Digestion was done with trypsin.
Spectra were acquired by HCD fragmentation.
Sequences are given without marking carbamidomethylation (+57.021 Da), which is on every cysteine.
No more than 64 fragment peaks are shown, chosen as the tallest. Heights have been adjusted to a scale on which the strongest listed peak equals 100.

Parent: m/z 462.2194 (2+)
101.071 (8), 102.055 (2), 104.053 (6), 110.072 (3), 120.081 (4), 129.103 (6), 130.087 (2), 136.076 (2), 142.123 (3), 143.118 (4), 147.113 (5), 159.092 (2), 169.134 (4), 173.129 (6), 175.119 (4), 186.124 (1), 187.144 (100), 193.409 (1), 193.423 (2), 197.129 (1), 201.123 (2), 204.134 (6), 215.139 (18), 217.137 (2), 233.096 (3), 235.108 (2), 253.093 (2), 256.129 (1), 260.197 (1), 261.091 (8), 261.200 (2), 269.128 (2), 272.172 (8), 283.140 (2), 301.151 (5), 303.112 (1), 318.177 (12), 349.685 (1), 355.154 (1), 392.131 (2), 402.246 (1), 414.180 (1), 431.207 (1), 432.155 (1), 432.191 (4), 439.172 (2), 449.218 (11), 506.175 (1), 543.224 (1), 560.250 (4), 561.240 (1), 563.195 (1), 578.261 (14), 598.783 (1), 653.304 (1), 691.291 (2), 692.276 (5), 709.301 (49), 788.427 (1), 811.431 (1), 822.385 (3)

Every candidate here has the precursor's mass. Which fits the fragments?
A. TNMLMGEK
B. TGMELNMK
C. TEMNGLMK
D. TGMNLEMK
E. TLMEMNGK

E
b and y ions that find a matching peak: 2 for A, 2 for B, 2 for C, 2 for D and 9 for E.

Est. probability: 99%
Fragment matches: 147.113 = y1, 204.134 = y2, 318.177 = y3, 449.218 = y4, 578.261 = y5, 709.301 = y6, 355.154 = y6^2+, 822.385 = y7, 215.139 = b2, 129.103 = y1-18, 130.087 = y1-17, 186.124 = y2-18, 301.151 = y3-17, 431.207 = y4-18, 432.191 = y4-17, 560.250 = y5-18, 561.240 = y5-17, 691.291 = y6-18, 692.276 = y6-17, 197.129 = b2-18, 187.144 = a2, 233.096 = int. ME-28, 261.091 = int. ME, 303.112 = int. MNG, 392.131 = int. MEM, 432.155 = int. EMNG, 506.175 = int. MEMN, 102.055 = imm E, 104.053 = imm M